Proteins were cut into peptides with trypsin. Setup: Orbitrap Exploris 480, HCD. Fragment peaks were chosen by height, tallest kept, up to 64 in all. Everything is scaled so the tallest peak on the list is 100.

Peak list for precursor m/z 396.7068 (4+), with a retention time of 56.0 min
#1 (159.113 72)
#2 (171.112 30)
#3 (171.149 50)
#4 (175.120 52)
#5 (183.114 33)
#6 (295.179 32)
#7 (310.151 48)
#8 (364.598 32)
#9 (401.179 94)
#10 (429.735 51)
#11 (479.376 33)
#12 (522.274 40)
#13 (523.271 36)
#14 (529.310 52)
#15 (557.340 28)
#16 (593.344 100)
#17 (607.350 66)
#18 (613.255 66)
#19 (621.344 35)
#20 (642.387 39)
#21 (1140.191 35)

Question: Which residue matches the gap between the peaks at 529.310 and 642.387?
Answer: The step is 113.077; leucine or isoleucine (L/I) has residue mass 113.084 and matches it.

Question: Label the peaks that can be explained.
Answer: y1 = 175.120, y4 = 529.310, y5 = 642.387, y7 2+ = 429.735, b3 = 401.179, b5 = 613.255

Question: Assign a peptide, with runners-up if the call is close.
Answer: REDPDLSELEKPR
Certainty: almost certain

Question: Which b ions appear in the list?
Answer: b3 and b5.